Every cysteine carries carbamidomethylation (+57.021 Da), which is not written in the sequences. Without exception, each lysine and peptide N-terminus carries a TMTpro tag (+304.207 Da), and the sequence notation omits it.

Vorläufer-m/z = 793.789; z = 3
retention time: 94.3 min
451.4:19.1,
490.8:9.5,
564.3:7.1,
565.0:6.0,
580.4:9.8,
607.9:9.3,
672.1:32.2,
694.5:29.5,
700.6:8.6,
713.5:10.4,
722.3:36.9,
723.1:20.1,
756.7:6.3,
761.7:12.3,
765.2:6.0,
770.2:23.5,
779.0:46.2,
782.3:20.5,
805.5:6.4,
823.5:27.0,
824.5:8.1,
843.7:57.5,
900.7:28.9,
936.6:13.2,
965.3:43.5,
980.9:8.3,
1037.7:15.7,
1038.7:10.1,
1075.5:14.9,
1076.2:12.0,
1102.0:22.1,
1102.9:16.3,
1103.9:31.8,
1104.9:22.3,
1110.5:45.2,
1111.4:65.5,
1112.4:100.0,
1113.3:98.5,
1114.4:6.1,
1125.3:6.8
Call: NKEFSQTLENEK (confidence 0.99)
Elemental formula: C86[13C]21H174N20[15N]6O33
Bond coverage: 10 of 11
Taxon: Homo sapiens
Precursor neutral mass: 2378.345 Da
Order not shown by the fragments: N1-K2
Fragment annotation: 451.4 (y1); 490.8 (b3 2+); 564.3 (b4 2+); 580.4 (y2); 607.9 (b5 2+); 672.1 (b6 2+); 694.5 (y3); 700.6 (y9 2+); 713.5 (b7-H2O 2+); 722.3 (b7 2+); 765.2 (y10 2+); 770.2 (b8-H2O 2+); 779.0 (b8 2+); 805.5 (y4-H2O); 823.5 (y4); 824.5 (y4 iso1); 843.7 (b9 2+); 900.7 (b10 2+); 936.6 (y5); 965.3 (b11 2+); 1037.7 (y6); 1038.7 (y6 iso1)

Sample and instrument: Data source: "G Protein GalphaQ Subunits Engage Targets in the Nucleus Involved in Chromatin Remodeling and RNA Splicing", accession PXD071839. Species of origin: Homo sapiens. Sample details: strain: HEK293A; material: cells; extract: streptavidin pulldown of biotinylated proteins; multiplexed conditions: Galphaq(Q209L)-TurboID, Galphaq(wild type)-TurboID, TurboID-CaaX control. Peptides were generated by digestion with trypsin. The spectra come from Orbitrap Fusion, and fragmentation was by CID. Fragment tolerance: 0.5 m/z.